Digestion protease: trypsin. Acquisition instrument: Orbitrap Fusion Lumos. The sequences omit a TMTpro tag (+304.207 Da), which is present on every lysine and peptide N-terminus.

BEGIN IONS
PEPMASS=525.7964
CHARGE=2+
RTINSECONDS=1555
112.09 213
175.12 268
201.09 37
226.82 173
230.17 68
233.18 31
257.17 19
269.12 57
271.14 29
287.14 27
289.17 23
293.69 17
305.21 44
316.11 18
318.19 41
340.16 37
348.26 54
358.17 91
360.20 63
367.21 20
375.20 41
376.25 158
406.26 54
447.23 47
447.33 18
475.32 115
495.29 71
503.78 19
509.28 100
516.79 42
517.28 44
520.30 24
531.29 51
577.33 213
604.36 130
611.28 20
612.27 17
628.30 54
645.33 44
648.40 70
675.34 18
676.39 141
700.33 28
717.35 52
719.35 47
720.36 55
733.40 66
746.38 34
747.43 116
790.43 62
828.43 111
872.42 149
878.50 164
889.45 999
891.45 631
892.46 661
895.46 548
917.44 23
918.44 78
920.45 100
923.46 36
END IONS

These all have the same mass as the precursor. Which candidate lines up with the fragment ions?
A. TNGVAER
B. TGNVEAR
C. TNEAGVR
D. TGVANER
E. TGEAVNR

Answer: A, TNGVAER. The matched b and y ions number 9 for A, 6 for B, 5 for C, 4 for D and 4 for E.

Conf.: 0.99
Ions assigned:
- 175.12: y1
- 375.20: y3
- 531.29: y5
- 645.33: y6
- 406.26: b1
- 520.30: b2
- 577.33: b3
- 676.39: b4
- 747.43: b5
- 287.14: y2-NH3
- 358.17: y3-NH3
- 628.30: y6-NH3
- 648.40: a4
- 516.79: precursor-H2O^2+
- 517.28: precursor-NH3^2+
- 112.09: imm R-NH3
- 305.21: cleaved tag